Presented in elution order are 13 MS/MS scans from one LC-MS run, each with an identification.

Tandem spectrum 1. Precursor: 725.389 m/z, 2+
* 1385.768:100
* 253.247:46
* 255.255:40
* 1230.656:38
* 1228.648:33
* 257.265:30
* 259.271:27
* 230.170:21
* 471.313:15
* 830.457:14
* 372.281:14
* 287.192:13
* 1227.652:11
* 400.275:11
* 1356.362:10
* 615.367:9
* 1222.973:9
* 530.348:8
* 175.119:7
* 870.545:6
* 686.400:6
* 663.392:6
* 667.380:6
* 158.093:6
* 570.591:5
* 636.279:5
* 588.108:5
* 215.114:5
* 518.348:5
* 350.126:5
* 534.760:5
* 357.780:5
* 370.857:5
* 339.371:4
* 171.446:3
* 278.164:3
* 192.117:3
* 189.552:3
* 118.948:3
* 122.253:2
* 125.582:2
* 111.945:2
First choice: [TMT6plex]-GLASGASGM[Oxidation]AGLGR (0.99)
Neutral mass: 1448.763 Da
Peak assignments: y1-NH3 158.093, y1 175.119, y2-NH3 215.114, tag ion 230.170, b1 287.192, a2 372.281, b2 400.275, b3 471.313, b5 615.367, b6 686.400, b8 830.457

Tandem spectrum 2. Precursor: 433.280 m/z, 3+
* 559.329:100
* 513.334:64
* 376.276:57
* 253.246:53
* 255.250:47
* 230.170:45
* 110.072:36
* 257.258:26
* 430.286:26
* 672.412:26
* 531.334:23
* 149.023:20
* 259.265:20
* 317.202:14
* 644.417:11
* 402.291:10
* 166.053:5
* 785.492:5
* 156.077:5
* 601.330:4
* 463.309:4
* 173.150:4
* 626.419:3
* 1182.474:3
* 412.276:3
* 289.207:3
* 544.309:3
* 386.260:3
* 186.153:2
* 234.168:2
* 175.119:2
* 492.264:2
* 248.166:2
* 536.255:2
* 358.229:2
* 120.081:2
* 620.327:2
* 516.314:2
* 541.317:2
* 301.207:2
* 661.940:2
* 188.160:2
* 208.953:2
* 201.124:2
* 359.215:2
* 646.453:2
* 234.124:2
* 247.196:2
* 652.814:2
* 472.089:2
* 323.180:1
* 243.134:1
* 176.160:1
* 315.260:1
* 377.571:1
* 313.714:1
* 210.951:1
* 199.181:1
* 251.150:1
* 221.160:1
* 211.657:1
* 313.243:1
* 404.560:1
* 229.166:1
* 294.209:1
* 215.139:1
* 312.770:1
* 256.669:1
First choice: [TMT6plex]-SLELLHK[TMT6plex] (0.95)
Neutral mass: 1296.818 Da
Peak assignments: imm. H 110.072, internal LE-CO 215.139, tag ion 230.170, internal LE 243.134, internal LH 251.150, a1 289.207, y3++ 313.714, b1 317.202, y1 376.276, a2 402.291, b2-H2O 412.276, b2 430.286, y2 513.334, a3 531.334, b3-H2O 541.317, b3 559.329, y3 626.419, a4 644.417, b4 672.412, b5 785.492

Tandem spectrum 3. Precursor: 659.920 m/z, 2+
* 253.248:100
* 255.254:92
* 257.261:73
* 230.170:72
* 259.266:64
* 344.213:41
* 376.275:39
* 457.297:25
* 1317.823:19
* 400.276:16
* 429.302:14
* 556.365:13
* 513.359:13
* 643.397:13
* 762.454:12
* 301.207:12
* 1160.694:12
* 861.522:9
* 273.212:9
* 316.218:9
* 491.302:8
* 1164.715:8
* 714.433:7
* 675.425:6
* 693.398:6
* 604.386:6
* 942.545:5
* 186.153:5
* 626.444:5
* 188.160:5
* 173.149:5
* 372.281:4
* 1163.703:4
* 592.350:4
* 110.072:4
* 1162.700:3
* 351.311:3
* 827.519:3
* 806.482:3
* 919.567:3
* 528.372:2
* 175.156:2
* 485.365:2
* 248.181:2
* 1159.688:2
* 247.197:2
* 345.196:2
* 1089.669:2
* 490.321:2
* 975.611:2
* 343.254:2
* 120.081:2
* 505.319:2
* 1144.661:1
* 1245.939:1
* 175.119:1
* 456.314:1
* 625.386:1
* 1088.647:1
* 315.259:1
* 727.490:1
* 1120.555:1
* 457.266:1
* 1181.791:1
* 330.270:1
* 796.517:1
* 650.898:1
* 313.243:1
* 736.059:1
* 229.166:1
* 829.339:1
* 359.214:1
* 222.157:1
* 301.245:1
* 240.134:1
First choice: [TMT6plex]-AVLLTSEK[TMT6plex] (0.90)
Neutral mass: 1317.825 Da
Peak assignments: tag ion 230.170, a1 273.212, b1 301.207, a2 372.281, y1 376.275, b2 400.276, a3 485.365, y2 505.319, b3 513.359, y3 592.350, b4 626.444, y4 693.398, b5 727.490, b6-H2O 796.517, y5 806.482, y6 919.567
Further peaks fit a co-eluting peptide: [TMT6plex]-NIVSALDK[TMT6plex] (2+, m/z 659.41): b2 457.297, y2 491.302, b3 556.365, y3 604.386, b4 643.397, y4 675.425, b5 714.433, y5 762.454, b6 827.519, y6 861.522, b7 942.545

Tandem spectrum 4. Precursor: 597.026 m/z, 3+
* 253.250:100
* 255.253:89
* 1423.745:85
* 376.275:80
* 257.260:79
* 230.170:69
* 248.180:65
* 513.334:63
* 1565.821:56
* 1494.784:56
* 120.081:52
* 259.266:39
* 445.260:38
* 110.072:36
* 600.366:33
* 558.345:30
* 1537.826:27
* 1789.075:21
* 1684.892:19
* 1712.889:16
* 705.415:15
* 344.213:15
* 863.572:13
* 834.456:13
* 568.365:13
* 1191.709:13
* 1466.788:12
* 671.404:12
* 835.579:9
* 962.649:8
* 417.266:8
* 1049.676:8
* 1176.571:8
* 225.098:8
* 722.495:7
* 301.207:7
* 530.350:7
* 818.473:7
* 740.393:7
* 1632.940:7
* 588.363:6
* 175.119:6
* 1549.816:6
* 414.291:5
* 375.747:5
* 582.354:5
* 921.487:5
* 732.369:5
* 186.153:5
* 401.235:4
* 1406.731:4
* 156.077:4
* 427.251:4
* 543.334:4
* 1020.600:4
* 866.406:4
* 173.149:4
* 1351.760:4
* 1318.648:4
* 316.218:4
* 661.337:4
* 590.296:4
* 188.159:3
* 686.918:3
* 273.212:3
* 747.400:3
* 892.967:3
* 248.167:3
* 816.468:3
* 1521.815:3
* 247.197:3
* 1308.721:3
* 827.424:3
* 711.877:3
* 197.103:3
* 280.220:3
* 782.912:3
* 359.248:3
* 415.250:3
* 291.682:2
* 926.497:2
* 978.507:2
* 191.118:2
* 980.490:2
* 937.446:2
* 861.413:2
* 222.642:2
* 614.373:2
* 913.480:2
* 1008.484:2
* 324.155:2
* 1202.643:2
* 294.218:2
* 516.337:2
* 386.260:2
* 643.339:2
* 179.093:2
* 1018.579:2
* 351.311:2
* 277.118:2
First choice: [TMT6plex]-K[TMT6plex]YLVSPPEIER (0.90)
Neutral mass: 1788.056 Da
Peak assignments: y1 175.119, tag ion 230.170, b1++ 294.218, b2++ 375.747, b5-H2O++ 516.337, y5 643.339, b8++ 686.918, a2 722.495, y6 740.393, y7 827.424, a3 835.579, b3 863.572, y8 926.497, b4 962.649, b5 1049.676, y10 1202.643

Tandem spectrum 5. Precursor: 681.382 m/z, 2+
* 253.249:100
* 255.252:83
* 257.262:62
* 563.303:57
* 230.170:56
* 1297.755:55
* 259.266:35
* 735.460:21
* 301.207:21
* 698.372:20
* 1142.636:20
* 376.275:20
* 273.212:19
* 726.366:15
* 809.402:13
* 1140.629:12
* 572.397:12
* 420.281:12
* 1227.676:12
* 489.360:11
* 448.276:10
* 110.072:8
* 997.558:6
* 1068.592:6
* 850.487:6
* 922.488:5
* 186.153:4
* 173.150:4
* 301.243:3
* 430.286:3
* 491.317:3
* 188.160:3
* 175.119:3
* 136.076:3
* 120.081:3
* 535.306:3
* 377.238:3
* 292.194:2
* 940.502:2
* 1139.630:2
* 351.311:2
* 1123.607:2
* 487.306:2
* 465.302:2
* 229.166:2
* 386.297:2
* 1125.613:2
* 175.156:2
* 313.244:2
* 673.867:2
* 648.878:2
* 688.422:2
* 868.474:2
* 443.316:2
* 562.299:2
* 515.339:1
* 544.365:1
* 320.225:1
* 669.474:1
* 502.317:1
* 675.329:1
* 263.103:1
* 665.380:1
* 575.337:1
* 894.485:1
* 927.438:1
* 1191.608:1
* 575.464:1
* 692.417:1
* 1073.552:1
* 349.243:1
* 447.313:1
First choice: [TMT6plex]-AFDYM[Oxidation]LK[TMT6plex] (0.99)
Neutral mass: 1360.749 Da
Peak assignments: imm. F 120.081, imm. Y 136.076, tag ion 230.170, a1 273.212, b1 301.207, y1 376.275, a2 420.281, b2 448.276, y2 489.360, a3 535.306, b3 563.303, y3-CH4SO 572.397, a4 698.372, b4 726.366, y4-CH4SO 735.460, b5-CH4SO 809.402, y5-CH4SO 850.487, b6-CH4SO 922.488, y6-CH4SO 997.558

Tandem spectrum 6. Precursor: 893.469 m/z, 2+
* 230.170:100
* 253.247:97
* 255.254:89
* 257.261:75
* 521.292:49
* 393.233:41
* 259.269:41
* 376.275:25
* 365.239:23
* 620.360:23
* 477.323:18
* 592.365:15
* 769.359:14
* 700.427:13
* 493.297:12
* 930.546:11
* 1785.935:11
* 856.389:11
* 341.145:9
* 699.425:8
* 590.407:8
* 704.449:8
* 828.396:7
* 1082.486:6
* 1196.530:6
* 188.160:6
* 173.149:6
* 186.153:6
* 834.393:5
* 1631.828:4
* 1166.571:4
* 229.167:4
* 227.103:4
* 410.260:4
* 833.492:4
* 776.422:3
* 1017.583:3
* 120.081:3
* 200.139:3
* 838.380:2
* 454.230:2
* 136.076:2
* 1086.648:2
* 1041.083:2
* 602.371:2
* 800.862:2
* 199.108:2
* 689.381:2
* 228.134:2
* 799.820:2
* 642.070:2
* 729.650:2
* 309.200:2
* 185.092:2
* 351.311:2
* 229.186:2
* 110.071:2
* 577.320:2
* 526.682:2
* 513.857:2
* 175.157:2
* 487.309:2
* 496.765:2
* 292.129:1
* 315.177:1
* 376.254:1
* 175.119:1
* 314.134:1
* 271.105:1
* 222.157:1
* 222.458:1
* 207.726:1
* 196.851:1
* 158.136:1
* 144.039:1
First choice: [+229.1629]-YQVC[+45.9877]SPENLTK[+229.1629] (0.90)
Neutral mass: 1784.923 Da
Peak assignments: imm. Y 136.076, tag ion 230.170, internal SPE 314.134, internal PEN 341.145, a1 365.239, y1 376.275, b1 393.233, internal PENL 454.230, y2 477.323, a2 493.297, b2 521.292, y3 590.407, a3 592.365, b3 620.360, y4 704.449, b4 769.359, a5 828.396, y5 833.492, b5-H2O 838.380, b5 856.389, y6 930.546, y7 1017.583, b7 1082.486, y8 1166.571, b8 1196.530, p 1785.935

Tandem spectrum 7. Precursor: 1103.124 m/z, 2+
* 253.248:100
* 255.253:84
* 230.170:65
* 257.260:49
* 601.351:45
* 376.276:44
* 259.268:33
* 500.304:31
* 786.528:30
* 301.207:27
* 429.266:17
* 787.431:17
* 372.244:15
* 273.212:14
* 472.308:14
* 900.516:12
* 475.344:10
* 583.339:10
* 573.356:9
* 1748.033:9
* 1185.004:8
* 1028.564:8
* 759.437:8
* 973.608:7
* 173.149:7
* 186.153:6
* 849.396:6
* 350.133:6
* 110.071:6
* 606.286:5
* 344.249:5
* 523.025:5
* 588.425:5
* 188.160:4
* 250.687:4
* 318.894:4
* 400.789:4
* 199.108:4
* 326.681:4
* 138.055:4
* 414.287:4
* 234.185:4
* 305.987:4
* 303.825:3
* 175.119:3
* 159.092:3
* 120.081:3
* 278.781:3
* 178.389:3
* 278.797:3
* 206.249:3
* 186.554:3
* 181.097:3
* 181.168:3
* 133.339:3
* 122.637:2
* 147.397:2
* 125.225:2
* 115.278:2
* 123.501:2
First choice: [TMT6plex]-AAGATWIQFDEPTLVK[TMT6plex] (0.99)
Neutral mass: 2204.233 Da
Peak assignments: imm. F 120.081, imm. W 159.092, tag ion 230.170, a1 273.212, b1 301.207, a2 344.249, b2 372.244, y1 376.276, b3 429.266, a4 472.308, y2 475.344, b4 500.304, a5 573.356, b5-H2O 583.339, y3 588.425, b5 601.351, a6 759.437, y5 786.528, b6 787.431, b7 900.516, b8 1028.564

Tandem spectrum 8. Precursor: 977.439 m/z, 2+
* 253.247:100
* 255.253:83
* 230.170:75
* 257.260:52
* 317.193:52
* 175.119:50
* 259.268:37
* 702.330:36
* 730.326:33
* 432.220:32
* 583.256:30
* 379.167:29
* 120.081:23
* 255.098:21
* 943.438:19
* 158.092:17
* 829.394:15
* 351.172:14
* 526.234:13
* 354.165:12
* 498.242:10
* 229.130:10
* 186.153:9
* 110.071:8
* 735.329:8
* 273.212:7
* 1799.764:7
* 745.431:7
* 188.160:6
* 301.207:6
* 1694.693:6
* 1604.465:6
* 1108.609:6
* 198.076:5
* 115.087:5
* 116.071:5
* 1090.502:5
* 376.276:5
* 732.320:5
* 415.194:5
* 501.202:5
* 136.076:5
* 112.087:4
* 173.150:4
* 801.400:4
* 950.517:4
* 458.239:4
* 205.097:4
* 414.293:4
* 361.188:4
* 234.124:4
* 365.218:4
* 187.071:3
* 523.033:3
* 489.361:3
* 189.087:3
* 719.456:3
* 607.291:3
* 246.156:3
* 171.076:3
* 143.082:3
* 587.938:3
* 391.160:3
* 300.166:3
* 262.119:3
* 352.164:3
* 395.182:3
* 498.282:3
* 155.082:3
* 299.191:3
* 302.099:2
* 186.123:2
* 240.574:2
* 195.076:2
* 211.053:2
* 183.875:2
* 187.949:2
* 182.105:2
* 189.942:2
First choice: [+229.1629]-C[+45.9877]FGFVNFESTDDAAR (0.90)
Neutral mass: 1952.863 Da
Peak assignments: imm. R-NH3 112.087, imm. F 120.081, y1-NH3 158.092, y1 175.119, y2-NH3 229.130, tag ion 230.170, y2 246.156, y3-NH3 300.166, internal DDA 302.099, y3 317.193, a1 351.172, internal FGF 352.164, internal FVN 361.188, b1 379.167, internal NFE 391.160, y4-NH3 415.194, y4 432.220, a2 498.242, b2 526.234, b3 583.256, a4 702.330, b4 730.326, y7 735.329, a5 801.400, b5 829.394, b6 943.438, b7 1090.502

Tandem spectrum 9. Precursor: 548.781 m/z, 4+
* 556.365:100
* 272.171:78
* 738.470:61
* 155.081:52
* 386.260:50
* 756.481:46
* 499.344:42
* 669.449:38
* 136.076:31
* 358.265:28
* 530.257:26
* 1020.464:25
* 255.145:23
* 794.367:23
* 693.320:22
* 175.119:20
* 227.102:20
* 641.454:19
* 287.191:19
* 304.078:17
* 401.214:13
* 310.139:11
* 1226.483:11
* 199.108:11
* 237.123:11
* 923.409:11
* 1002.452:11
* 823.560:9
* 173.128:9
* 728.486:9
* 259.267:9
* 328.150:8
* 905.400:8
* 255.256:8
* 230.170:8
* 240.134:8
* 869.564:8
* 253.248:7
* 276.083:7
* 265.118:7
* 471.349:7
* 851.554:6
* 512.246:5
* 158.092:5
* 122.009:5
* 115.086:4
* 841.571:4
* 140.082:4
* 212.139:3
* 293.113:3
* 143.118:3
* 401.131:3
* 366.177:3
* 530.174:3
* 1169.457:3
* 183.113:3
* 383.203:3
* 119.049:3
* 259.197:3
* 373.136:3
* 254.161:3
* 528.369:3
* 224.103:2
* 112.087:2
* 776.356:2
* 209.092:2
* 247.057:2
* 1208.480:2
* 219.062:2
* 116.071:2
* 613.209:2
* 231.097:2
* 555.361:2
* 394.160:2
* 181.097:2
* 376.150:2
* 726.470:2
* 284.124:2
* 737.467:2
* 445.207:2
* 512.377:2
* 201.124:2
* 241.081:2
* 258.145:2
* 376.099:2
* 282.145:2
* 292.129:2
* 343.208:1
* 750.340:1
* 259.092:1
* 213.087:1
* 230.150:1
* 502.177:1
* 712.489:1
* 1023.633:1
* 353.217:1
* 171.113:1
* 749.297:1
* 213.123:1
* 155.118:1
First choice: [+229.1629]-GVLGLSLPGC[+45.9877]PETYEEPR (0.90)
Neutral mass: 2191.095 Da
Peak assignments: imm. R-NH3 112.087, imm. Y 136.076, internal LG-CO 143.118, internal PG 155.081, y1-NH3 158.092, internal LG 171.113, internal LS-CO 173.128, y1 175.119, internal LS-H2O 183.113, internal PE-CO 199.108, internal LS 201.124, internal PE-H2O 209.092, internal ET-H2O 213.087, internal C[+45.9877]P-CO 219.062, internal PE 227.102, tag ion 230.170, internal ET 231.097, internal TY-CO 237.123, internal GLS-H2O 240.134, internal EE-H2O 241.081, internal C[+45.9877]P 247.057, y2-H2O 254.161, y2-NH3 255.145, internal GLS 258.145, internal EE 259.092, a1 259.197, internal TY 265.118, y2 272.171, b1 287.191, internal YE 293.113, internal PGC[+45.9877] 304.078, internal PET-H2O 310.139, internal PET 328.150, a2 358.265, internal C[+45.9877]PE 376.099, internal ETY-H2O 376.150, y3-H2O 383.203, b2 386.260, internal ETY 394.160, internal PGC[+45.9877]P 401.131, y3 401.214, a3 471.349, b3 499.344, y4-H2O 512.246, a4 528.369, internal PGC[+45.9877]PE 530.174, y4 530.257, b4 556.365, a5 641.454, b5 669.449, y5 693.320, a6 728.486, b6-H2O 738.470, internal PETYEE 749.297, b6 756.481, y6-H2O 776.356, y6 794.367, a7 841.571, b7-H2O 851.554, b7 869.564, y7-H2O 905.400, y7 923.409, y8-H2O 1002.452, y8 1020.464, b9 1023.633, y9 1169.457, y10-H2O 1208.480, y10 1226.483

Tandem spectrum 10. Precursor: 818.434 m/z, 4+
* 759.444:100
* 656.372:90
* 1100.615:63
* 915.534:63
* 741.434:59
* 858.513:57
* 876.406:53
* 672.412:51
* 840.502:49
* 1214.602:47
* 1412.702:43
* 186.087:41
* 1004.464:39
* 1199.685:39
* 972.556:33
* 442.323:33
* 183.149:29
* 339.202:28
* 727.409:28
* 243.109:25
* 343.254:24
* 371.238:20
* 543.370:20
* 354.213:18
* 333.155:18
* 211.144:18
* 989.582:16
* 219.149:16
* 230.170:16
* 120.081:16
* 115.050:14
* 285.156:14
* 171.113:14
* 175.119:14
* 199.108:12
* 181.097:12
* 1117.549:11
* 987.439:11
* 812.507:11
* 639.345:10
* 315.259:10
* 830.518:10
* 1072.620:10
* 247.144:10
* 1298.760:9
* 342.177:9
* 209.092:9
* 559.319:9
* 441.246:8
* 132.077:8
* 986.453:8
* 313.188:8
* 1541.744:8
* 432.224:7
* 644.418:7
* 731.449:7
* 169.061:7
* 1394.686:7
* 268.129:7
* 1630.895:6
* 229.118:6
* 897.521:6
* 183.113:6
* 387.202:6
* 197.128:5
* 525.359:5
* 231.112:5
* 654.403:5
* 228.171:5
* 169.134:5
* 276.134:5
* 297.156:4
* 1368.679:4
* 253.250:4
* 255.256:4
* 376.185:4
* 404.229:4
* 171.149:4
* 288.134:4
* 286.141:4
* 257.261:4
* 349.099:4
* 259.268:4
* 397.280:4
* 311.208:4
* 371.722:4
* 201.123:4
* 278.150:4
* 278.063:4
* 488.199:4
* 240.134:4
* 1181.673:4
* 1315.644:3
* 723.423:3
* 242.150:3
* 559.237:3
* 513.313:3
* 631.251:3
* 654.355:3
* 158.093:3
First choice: [+229.1629]-IVTESVGGQVVGQFVEPTPLQC[+45.9877]APTSPVR (0.90)
Neutral mass: 3269.707 Da
Peak assignments: internal GG 115.050, imm. F 120.081, y1-NH3 158.093, internal PV-CO 169.134, internal PT-CO 171.113, y1 175.119, internal PT-H2O 181.097, internal VT-H2O 183.113, internal PL-CO 183.149, internal GQ 186.087, internal PV 197.128, internal PT 199.108, internal VT 201.123, internal PL 211.144, internal FV-CO 219.149, internal VE 229.118, tag ion 230.170, internal LQ 242.150, internal GGQ 243.109, internal FV 247.144, internal PTS-H2O 268.129, internal QF 276.134, internal QC[+45.9877] 278.063, internal GQV 285.156, internal PTS 286.141, a1 315.259, internal GQF 333.155, internal PLQ 339.202, internal VGGQ 342.177, b1 343.254, internal QC[+45.9877]A 349.099, y3-NH3 354.213, y3 371.238, internal FVE 376.185, internal VGQF 432.224, y4-NH3 441.246, b2 442.323, internal PLQC[+45.9877] 488.199, b3-H2O 525.359, b3 543.370, internal PLQC[+45.9877]A 559.237, y5 559.319, y6-NH3 639.345, a4 644.418, b4-H2O 654.403, y6 656.372, b4 672.412, y7 727.409, a5 731.449, b5-H2O 741.434, b5 759.444, a6 830.518, b6-H2O 840.502, b6 858.513, y8 876.406, b7-H2O 897.521, b7 915.534, b8 972.556, y9-H2O 986.453, y9-NH3 987.439, y9 1004.464, a9 1072.620, b9 1100.615, y10 1117.549, b10-H2O 1181.673, b10 1199.685, y11 1214.602, b11 1298.760, y12 1315.644, y13-H2O 1394.686, y13 1412.702, y14 1541.744, b14 1630.895

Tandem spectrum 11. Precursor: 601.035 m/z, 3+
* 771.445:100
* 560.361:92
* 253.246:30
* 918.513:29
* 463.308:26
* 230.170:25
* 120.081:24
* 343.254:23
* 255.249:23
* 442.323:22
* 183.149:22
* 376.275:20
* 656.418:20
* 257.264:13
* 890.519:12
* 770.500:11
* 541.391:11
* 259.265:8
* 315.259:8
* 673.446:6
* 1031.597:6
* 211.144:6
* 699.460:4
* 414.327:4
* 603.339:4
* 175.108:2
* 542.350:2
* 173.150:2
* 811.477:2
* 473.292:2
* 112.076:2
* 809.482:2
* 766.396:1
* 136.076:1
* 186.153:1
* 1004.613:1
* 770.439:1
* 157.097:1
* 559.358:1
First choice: [TMT6plex]-LVVDDFLPLPSK[TMT6plex] (0.99)
Neutral mass: 1800.083 Da
Peak assignments: imm. F 120.081, internal LP-CO 183.149, internal LP 211.144, tag ion 230.170, a1 315.259, b1 343.254, y1 376.275, a2 414.327, b2 442.323, y2 463.308, b3 541.391, y3-H2O 542.350, y3 560.361, b4 656.418, y4 673.446, y5 770.500, b5 771.445, a6 890.519, b6 918.513, b7 1031.597

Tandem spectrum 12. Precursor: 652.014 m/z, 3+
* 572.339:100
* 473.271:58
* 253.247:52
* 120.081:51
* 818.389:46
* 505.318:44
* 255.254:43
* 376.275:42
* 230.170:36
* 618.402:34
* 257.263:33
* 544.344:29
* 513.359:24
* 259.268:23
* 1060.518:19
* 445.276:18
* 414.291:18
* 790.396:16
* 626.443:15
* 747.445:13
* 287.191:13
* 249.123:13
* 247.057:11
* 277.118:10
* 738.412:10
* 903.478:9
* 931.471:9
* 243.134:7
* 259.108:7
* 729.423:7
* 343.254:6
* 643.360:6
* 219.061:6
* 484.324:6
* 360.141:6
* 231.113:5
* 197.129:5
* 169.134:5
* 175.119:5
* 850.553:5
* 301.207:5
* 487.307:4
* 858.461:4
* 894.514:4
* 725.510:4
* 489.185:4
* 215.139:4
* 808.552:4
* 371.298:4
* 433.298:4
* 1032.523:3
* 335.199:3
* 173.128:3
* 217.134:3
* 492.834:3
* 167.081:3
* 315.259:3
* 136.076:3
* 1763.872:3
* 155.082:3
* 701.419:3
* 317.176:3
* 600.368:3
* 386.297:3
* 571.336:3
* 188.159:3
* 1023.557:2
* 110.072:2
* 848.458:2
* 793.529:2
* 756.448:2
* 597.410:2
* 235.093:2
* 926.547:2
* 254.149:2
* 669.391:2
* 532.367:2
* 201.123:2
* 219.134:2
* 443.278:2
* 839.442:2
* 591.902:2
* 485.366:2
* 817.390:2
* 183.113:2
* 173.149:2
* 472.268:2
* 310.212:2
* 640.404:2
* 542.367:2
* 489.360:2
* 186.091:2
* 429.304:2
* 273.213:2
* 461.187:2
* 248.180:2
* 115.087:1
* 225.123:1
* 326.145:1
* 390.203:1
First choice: [+229.1629]-GWVPC[+45.9877]LEFELEK[+229.1629] (0.90)
Neutral mass: 1953.020 Da
Peak assignments: imm. F 120.081, internal VP-CO 169.134, internal VP 197.129, internal LE-CO 215.139, internal PC[+45.9877]-CO 219.061, internal LE-H2O 225.123, tag ion 230.170, internal LE 243.134, internal PC[+45.9877] 247.057, internal EF-CO 249.123, internal EF-H2O 259.108, internal EF 277.118, b1 287.191, internal PC[+45.9877]L 360.141, y1 376.275, internal LEF 390.203, a2 445.276, b2 473.271, y2-H2O 487.307, internal PC[+45.9877]LE 489.185, y2 505.318, a3 544.344, b3 572.339, y3 618.402, b4 669.391, y4 747.445, a5 790.396, b5 818.389, y5 894.514, a6 903.478, b6 931.471, y6 1023.557, a7 1032.523, b7 1060.518

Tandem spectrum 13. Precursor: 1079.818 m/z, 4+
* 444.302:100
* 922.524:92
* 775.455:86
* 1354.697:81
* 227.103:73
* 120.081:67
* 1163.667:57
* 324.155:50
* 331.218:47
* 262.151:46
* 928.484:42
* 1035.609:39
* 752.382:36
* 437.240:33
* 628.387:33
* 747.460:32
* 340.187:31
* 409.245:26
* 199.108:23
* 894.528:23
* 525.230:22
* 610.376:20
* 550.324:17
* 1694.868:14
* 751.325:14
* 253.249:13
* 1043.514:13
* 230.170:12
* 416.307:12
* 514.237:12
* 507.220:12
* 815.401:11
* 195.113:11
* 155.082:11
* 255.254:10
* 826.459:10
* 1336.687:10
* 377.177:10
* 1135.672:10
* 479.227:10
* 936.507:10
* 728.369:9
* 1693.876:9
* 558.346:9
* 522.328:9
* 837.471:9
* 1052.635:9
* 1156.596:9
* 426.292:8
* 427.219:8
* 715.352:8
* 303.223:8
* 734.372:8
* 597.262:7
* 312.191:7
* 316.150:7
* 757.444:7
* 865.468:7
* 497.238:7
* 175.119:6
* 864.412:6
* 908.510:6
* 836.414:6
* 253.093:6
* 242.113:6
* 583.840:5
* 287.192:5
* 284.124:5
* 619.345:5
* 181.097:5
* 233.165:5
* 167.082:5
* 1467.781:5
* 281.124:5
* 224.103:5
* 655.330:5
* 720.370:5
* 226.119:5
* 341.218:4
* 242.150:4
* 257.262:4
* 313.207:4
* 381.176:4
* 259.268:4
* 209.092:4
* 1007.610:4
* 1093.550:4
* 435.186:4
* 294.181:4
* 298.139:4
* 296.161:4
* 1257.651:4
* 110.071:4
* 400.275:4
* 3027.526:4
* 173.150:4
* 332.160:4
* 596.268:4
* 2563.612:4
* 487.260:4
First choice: [TMT6plex]-TIPSFFIQPPEILSDLAPGSGPEPEIPTIDLSTLHDSR (0.99)
Neutral mass: 4315.243 Da
Peak assignments: imm. H 110.071, imm. F 120.081, internal PG 155.082, y1 175.119, internal PT-H2O 181.097, internal PP 195.113, internal PT 199.108, internal PE-H2O 209.092, internal PGS-H2O 224.103, internal QP 226.119, internal PE 227.103, tag ion 230.170, internal PGS 242.113, internal IQ 242.150, internal HD 253.093, y2 262.151, internal GPE 284.124, internal IPT-H2O 294.181, internal LSD-H2O 298.139, a1 303.223, internal IPT 312.191, internal LSD 316.150, internal PPE 324.155, b1 331.218, internal PSF 332.160, internal PEI 340.187, y3 377.177, internal GPEP 381.176, a2 416.307, b2-H2O 426.292, internal PTID 427.219, internal PPEI 437.240, b2 444.302, internal PSFF 479.227, y4 514.237, internal PGSGPE 525.230, internal PPEIL 550.324, b4-H2O 610.376, b4 628.387, internal PEILSD 655.330, internal PSFFIQ 720.370, y6 728.369, a5 747.460, b5-H2O 757.444, b5 775.455, y7 815.401, a6 894.528, b6 922.524, y8 928.484, a7 1007.610, b7 1035.609, y9 1043.514, a8 1135.672, y10 1156.596, b8 1163.667, y11 1257.651, y12-H2O 1336.687, y12 1354.697, y13 1467.781, y15 1693.876, y15 13C 1694.868

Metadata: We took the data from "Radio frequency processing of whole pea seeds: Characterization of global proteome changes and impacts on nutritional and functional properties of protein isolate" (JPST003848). Taxon: Lathyrus oleraceus subsp. oleraceus. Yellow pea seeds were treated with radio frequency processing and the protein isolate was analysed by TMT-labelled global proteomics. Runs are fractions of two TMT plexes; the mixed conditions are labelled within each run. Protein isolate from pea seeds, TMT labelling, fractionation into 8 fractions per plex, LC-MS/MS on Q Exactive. The sample: material: seed protein isolate. The sample was digested using trypsin. Spectra from Q Exactive.